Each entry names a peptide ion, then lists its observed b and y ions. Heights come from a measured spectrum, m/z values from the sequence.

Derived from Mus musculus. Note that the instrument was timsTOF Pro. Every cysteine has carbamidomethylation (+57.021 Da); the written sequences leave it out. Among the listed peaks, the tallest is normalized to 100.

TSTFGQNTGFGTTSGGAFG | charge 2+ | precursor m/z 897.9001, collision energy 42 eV
• 495.220   91 y(6)
• 596.267   100 y(7)
• 622.283   69 b(6)
• 697.315   86 y(8)
• 736.326   13 b(7)
• 754.337   70 y(9)
• 837.374   49 b(8)
• 958.427   64 y(11)
• 1059.474   34 y(12)

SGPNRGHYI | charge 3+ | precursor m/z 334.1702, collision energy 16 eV
• 295.165   33 y(2)
• 353.673   55 b(7)²⁺
• 428.725   92 y(7)²⁺
• 435.204   30 b(8)²⁺
• 457.236   100 y(8)²⁺
• 489.246   20 y(4)
• 512.258   23 b(5)
• 569.279   19 b(6)
• 645.347   27 y(5)
• 706.338   9 b(7)
• 759.390   10 y(6)

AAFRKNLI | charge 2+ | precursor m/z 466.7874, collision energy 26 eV
• 446.251   47 b(4)
• 487.324   36 y(4)
• 574.346   81 b(5)
• 688.389   100 b(6)
• 790.493   66 y(6)
• 801.473   48 b(7)
• 861.531   23 y(7)

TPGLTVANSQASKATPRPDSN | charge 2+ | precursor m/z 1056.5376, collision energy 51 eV
• 432.173   48 y(4)
• 470.261   63 b(5)
• 640.366   49 b(7)
• 685.326   54 y(6)
• 786.374   53 y(7)
• 857.411   45 y(8)
• 1040.537   81 b(11)
• 1072.538   100 y(10)

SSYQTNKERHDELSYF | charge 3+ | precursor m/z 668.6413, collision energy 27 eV
• 329.150   93 y(2)
• 416.182   84 y(3)
• 616.294   71 b(10)²⁺
• 738.329   78 b(12)²⁺
• 769.865   60 y(12)²⁺
• 794.871   43 b(13)²⁺
• 833.895   54 y(13)²⁺
• 838.387   84 b(14)²⁺
• 910.394   30 y(7)
• 915.426   50 y(14)²⁺
• 919.919   67 b(15)²⁺
• 958.942   100 y(15)²⁺
• 1066.495   12 y(8)

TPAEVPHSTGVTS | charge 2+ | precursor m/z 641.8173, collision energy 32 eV
• 363.187   51 y(4)
• 399.187   100 b(4)
• 464.235   96 y(5)
• 498.256   49 b(5)
• 551.267   75 y(6)
• 595.309   52 b(6)
• 688.326   56 y(7)
• 732.367   62 b(7)
• 785.379   67 y(8)
• 819.400   61 b(8)
• 884.447   55 y(9)
• 920.447   46 b(9)
• 977.469   51 b(10)
• 1013.490   31 y(10)
• 1076.537   78 b(11)
• 1084.527   47 y(11)

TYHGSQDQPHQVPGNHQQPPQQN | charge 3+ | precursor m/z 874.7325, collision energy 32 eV
• 402.177   59 b(3)
• 486.231   33 y(4)
• 583.283   100 y(5)
• 689.810   68 b(12)²⁺
• 711.342   59 y(6)
• 789.316   13 b(7)
• 892.398   49 b(16)²⁺
• 1020.457   63 b(18)²⁺
• 1068.983   53 b(19)²⁺

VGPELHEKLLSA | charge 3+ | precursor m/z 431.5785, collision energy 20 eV
• 399.229   18 y(7)²⁺
• 403.255   7 y(4)
• 455.771   10 y(8)²⁺
• 502.282   14 b(9)²⁺
• 520.293   14 y(9)²⁺
• 531.350   9 y(5)
• 558.824   16 b(10)²⁺
• 568.819   66 y(10)²⁺
• 597.330   100 y(11)²⁺
• 602.340   16 b(11)²⁺
• 660.393   2 y(6)
• 762.378   14 b(7)
• 797.452   21 y(7)
• 910.536   15 y(8)
• 1039.578   14 y(9)

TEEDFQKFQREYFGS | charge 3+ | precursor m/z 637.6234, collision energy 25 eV
• 360.140   25 b(3)
• 473.203   19 y(4)
• 475.167   25 b(4)
• 517.241   26 y(8)²⁺
• 581.288   15 y(9)²⁺
• 602.246   24 y(5)
• 645.317   22 y(10)²⁺
• 718.852   21 y(11)²⁺
• 758.347   10 y(6)
• 776.365   22 y(12)²⁺
• 801.365   33 b(12)²⁺
• 840.886   100 y(13)²⁺
• 874.899   36 b(13)²⁺
• 886.405   19 y(7)
• 903.410   47 b(14)²⁺
• 905.408   20 y(14)²⁺
• 1033.474   42 y(8)

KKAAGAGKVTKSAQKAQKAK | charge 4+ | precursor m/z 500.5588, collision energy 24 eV
• 328.234   43 b(3)
• 346.245   53 y(3)
• 356.727   48 b(8)²⁺
• 406.261   61 b(9)²⁺
• 456.293   30 b(5)
• 474.303   28 y(4)
• 480.285   44 y(9)²⁺
• 520.832   35 b(11)²⁺
• 527.330   45 b(6)
• 544.333   35 y(10)²⁺
• 545.341   27 y(5)
• 584.352   61 b(7)
• 594.857   100 y(11)²⁺
• 599.867   49 b(13)²⁺
• 644.391   61 y(12)²⁺
• 663.896   49 b(14)²⁺
• 673.436   46 y(6)
• 708.438   23 y(13)²⁺
• 712.446   41 b(8)
• 727.944   12 b(15)²⁺
• 736.949   29 y(14)²⁺
• 763.462   31 b(16)²⁺
• 772.468   48 y(15)²⁺
• 800.978   57 y(16)²⁺
• 801.494   31 y(7)
• 811.515   36 b(9)
• 827.492   34 b(17)²⁺
• 836.497   46 y(17)²⁺
• 872.015   34 y(18)²⁺
• 872.531   32 y(8)
• 959.563   35 y(9)

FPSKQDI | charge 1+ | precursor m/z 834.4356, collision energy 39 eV
• 375.187   50 y(3)
• 460.255   76 b(4)
• 503.282   16 y(4)
• 588.314   47 b(5)
• 590.314   100 y(5)
• 687.367   58 y(6)
• 703.341   36 b(6)